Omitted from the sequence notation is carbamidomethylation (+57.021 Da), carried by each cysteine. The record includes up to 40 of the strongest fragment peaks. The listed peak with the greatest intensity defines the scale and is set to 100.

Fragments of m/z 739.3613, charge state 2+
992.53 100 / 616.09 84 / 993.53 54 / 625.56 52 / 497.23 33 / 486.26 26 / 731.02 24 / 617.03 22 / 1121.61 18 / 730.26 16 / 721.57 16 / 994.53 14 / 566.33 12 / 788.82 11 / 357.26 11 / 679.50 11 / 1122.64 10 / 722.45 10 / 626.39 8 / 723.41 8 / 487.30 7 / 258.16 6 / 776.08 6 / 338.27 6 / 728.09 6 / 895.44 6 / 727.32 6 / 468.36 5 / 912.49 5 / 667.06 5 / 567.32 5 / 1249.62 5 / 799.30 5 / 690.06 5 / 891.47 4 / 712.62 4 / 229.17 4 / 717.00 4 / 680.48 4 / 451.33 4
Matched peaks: y2 (338.27) | y3 (451.33) | y5 (679.50) | y8 (992.53) | y8²⁺ (497.23) | y9 (1121.61) | y10 (1249.62) | y10²⁺ (625.56) | y11²⁺ (690.06) | b2 (229.17) | b3 (357.26) | b4 (486.26) | b7 (799.30) | b8 (912.49) | b4-H2O (468.36) | y4 or b5-NH3 (566.33) | p-H2O²⁺ (730.26) | b4 iso1 (487.30) | y5 iso1 (680.48) | y8 iso1 (993.53) | y9 iso1 (1122.64)
Top candidate: VEQEPSEIDLYR
Posterior probability: 99%
Modified residues: none
Formula: C64H100N16O24
Monoisotopic mass: 1476.7096 Da
Mass error: -1.1 ppm
Backbone bonds with an ion: 8 of 11
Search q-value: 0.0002
Residues whose order the peaks leave open: P5-E7, Y11-R12

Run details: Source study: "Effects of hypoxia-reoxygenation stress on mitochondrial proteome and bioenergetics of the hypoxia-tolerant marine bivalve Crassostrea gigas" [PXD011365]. The biological source of the sample is Magallana gigas. Digest: trypsin. Fragment masses are of low resolution, good to about 0.5 m/z.